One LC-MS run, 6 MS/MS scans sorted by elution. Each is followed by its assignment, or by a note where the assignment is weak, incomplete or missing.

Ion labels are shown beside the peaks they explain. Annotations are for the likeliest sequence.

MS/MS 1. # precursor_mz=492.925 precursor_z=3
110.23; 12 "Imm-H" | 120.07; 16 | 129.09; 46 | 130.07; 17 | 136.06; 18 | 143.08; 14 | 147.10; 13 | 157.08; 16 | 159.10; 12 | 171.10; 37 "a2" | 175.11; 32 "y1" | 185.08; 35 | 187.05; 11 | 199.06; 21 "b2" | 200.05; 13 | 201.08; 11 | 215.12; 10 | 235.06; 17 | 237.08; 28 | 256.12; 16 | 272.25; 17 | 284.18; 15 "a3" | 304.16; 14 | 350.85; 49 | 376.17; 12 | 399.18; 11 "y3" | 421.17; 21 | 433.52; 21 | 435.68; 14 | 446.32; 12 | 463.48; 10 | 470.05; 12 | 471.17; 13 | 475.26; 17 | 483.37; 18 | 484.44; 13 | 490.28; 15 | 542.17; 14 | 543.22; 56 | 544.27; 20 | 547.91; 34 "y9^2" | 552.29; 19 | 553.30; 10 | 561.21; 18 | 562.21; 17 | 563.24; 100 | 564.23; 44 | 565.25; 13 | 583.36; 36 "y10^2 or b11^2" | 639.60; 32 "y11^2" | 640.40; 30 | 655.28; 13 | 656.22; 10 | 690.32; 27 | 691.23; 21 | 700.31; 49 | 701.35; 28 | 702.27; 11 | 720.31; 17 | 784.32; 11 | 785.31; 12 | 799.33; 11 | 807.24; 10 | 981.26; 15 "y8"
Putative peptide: VVLAIDGSEH(cam)SHR
How sure: 0.30
Runners-up: VVLAIDGSE(cam)HSHR, 0.15
Too few site-determining ions to place the modification firmly.

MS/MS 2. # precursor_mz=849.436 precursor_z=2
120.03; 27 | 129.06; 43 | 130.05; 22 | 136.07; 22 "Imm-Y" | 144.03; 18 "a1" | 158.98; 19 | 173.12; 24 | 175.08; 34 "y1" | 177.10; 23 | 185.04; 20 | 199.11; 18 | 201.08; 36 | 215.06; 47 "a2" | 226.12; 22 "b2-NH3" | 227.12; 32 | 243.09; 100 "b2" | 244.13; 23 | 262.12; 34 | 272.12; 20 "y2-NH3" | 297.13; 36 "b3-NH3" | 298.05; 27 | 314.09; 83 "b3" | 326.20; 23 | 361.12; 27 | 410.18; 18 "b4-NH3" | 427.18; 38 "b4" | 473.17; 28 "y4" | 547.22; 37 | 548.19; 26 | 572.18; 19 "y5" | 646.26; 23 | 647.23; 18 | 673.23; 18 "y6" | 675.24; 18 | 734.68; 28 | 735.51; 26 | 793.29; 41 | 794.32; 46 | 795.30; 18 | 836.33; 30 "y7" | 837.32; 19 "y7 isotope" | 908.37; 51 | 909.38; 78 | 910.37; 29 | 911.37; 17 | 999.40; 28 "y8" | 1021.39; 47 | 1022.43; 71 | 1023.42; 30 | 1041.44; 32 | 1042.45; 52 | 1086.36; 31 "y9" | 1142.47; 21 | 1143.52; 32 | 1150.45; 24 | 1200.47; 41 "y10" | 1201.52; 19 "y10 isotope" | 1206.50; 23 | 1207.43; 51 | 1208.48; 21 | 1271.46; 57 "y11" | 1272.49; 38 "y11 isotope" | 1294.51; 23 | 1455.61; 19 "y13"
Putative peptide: (cam)-NAAIANSYYTVAINR
How sure: 0.60
Runners-up: none

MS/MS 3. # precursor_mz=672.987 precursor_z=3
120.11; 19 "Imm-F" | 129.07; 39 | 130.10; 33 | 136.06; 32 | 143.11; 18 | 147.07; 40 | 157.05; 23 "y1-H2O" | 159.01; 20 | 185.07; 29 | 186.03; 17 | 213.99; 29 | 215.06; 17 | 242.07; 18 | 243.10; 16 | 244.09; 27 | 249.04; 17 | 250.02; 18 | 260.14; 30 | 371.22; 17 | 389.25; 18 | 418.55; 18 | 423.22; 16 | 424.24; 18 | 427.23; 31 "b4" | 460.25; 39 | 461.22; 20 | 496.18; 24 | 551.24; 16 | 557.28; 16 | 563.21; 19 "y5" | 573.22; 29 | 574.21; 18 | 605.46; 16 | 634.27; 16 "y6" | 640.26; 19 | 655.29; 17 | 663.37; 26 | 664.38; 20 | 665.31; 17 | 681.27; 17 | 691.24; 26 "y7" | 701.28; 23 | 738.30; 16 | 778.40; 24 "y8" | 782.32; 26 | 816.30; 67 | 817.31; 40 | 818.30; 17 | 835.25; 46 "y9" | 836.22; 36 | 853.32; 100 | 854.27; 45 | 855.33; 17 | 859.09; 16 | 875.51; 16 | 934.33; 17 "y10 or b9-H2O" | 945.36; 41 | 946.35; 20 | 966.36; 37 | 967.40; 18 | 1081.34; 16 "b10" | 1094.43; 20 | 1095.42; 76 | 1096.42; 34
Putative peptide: TPVEFFSGSEVGSGAADTTR with an M+2 precursor
How sure: 0.90
Runners-up: none
Theoretical neutral mass: 2013.9280 Da
Matched intensity: 14%
Organism: Exaiptasia diaphana

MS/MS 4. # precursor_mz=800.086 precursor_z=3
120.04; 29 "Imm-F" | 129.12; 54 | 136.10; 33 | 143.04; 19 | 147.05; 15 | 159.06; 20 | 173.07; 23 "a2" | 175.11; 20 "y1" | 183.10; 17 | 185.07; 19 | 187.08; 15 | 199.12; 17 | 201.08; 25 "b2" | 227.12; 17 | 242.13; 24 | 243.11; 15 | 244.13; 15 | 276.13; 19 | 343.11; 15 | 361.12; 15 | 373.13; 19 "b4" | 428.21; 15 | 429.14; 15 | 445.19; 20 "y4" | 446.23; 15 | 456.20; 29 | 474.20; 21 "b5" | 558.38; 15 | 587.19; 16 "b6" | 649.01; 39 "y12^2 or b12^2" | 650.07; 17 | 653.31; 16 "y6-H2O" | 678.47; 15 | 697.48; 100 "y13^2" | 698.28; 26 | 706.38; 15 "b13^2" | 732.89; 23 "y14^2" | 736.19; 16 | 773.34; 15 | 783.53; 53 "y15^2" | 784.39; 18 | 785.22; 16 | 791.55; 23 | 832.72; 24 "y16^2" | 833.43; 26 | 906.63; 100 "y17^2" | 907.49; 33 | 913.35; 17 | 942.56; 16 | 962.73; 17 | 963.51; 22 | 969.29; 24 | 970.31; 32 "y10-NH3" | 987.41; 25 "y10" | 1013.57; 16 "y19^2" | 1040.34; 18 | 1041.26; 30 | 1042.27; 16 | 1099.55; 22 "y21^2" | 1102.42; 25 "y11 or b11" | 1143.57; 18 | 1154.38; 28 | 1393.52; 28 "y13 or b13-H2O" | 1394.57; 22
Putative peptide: ISGDTIFVTAPH(cam)DTTGGIIGVNR
How sure: 0.70
Runners-up: none

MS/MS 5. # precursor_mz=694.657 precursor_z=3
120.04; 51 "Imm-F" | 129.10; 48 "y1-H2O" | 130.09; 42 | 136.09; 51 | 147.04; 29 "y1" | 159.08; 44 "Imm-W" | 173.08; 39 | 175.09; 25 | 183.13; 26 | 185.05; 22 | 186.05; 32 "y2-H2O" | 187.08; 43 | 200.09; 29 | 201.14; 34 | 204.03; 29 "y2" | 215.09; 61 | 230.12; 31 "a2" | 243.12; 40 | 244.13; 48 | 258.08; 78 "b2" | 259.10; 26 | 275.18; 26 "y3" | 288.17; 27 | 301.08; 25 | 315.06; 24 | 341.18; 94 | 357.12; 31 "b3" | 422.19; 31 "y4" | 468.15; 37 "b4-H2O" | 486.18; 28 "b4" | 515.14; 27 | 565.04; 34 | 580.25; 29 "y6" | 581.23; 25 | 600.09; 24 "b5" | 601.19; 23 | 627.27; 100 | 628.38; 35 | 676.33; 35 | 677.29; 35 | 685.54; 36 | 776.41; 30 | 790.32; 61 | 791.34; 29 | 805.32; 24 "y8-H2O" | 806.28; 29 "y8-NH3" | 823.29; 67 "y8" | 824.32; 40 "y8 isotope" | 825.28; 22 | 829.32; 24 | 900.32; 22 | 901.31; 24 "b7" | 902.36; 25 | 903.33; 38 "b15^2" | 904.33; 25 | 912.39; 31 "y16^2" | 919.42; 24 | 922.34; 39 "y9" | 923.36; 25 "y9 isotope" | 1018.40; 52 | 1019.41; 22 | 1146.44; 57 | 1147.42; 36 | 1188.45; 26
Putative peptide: AWVENWDEQVENGTFAGK with an M+2 precursor
How sure: 0.98
Runners-up: none
Theoretical neutral mass: 2078.9334 Da
Matched intensity: 37%
Organism: Exaiptasia diaphana

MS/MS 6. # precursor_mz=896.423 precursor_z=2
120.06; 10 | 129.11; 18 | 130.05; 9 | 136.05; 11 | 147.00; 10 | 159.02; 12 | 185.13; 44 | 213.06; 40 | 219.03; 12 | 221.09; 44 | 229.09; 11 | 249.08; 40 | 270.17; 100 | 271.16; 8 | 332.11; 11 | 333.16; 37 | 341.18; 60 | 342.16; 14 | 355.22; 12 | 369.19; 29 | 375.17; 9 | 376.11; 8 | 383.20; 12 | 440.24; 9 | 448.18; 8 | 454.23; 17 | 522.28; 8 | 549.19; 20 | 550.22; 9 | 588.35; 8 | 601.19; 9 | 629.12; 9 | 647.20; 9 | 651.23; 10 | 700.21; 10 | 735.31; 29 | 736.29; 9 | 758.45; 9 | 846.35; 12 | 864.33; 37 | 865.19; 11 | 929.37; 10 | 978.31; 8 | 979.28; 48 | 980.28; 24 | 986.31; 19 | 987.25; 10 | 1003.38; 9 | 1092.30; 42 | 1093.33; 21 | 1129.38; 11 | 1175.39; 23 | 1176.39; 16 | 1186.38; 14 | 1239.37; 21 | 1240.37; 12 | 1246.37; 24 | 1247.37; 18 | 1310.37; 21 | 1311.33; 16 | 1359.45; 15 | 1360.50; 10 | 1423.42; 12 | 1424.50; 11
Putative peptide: not identified

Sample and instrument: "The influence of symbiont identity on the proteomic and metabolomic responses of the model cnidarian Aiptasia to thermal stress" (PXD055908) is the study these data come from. Sampled organism(s): Exaiptasia diaphana. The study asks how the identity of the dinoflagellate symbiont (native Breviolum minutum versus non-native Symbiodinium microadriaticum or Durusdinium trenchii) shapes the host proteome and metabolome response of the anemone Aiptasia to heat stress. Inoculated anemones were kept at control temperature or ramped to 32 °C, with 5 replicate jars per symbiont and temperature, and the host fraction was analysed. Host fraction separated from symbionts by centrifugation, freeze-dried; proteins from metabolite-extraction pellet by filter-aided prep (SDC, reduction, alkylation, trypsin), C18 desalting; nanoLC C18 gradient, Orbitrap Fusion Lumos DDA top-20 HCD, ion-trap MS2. Conditions of this sample: material: host tissue fraction (symbionts removed). The proteins had been digested by trypsin. Recorded with HCD fragmentation (instrument: Orbitrap Fusion Lumos). The fragment scans are low resolution (about ±0.5 m/z).